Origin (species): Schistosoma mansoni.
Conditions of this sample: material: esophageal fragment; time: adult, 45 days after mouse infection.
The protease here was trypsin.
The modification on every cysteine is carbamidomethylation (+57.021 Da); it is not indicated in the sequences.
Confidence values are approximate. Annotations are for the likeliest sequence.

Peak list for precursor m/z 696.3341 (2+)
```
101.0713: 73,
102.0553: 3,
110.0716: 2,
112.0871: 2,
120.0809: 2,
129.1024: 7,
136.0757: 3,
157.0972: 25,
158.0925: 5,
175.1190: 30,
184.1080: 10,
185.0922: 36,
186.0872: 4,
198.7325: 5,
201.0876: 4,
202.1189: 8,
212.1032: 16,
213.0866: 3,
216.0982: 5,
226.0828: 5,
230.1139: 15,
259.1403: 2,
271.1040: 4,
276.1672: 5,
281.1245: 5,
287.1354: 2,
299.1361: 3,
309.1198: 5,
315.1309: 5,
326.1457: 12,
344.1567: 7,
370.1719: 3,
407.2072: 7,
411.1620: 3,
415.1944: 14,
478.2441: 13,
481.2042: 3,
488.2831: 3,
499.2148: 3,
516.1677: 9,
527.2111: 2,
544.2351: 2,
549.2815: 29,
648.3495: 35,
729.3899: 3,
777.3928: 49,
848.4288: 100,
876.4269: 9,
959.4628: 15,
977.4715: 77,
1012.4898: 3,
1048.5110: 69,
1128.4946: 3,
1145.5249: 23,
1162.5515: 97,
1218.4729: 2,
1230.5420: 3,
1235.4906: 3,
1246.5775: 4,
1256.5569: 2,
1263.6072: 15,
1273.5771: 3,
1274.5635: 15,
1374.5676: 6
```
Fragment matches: 1048.51 y9; 1162.55 y10; 1263.61 y11; 230.11 b2; 344.16 b3; 129.10 y1-H2O; 1145.52 y10-NH3; 1246.58 y11-NH3; 212.10 b2-H2O; 213.09 b2-NH3; 326.15 b3-H2O; 101.07 a1; 202.12 a2; 415.19 internal NVSN
Best match: QTNDIVNVSNCK
P(correct): 0.90
PTMs: only the fixed ones | Precursor mass error: +1.8 ppm | Bond coverage: 3 of 11 | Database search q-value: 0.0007 | Protein match: Kinesin motor domain-containing protein (A0A3Q0KVH4) | Location: 894-905 | Protein's organism: Schistosoma mansoni | Neutral mass: 1390.654 Da | Order not shown by the fragments: D4-K12